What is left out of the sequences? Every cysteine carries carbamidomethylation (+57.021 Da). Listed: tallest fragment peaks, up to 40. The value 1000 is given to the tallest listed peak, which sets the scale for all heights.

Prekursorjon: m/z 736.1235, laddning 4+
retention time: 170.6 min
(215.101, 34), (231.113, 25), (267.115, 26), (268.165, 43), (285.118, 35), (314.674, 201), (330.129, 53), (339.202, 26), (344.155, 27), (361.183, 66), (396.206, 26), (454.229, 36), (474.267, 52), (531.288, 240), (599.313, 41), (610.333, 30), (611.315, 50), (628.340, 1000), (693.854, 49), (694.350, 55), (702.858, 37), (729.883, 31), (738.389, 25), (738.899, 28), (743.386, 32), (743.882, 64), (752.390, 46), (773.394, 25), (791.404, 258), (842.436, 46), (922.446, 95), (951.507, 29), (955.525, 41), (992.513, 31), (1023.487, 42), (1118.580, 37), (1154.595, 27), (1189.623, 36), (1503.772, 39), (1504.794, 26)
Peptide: DVDIRKDLYANTVLSGGTTMYPGIADR - confident, 99%
Chemical formula: C127H205N35O43S
Intensity explained: 91%
Measured neutral mass: 2940.465 Da
Order taken from the database: D1-V2, I4-R5, K6-D7, N11-T12, L14-T18, A25-R27
Fragment matches:
- b2, 215.101
- int(PGI), 268.165
- y6(2+), 314.674
- b3, 330.129
- int(PGIA), 339.202
- y3-NH3, 344.155
- y3, 361.183
- y7(2+), 396.206
- int(PGIAD), 454.229
- y4, 474.267
- y5, 531.288
- b5, 599.313
- y6-H2O, 610.333
- y6-NH3, 611.315
- y6, 628.340
- b12-H2O(2+), 693.854
- b12-NH3(2+), 694.350
- b12(2+), 702.858
- b13-H2O(2+), 743.386
- b13-NH3(2+), 743.882
- b13(2+), 752.390
- y7-H2O, 773.394
- y7, 791.404
- b7, 842.436
- y8, 922.446
- b8, 955.525
- y9, 1023.487
- b9, 1118.580
- b10, 1189.623
- b13, 1503.772

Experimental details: Taxonomy: Homo sapiens. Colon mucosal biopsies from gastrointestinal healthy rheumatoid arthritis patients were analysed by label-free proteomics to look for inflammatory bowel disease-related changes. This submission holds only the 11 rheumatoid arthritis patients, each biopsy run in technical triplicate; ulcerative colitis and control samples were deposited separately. Sample conditions: material: colon mucosa biopsy; clinical group: rheumatoid arthritis, gastrointestinal healthy; method: label-free LC-MS/MS, Q Exactive Plus, positive DDA. Fragmentation was done with HCD.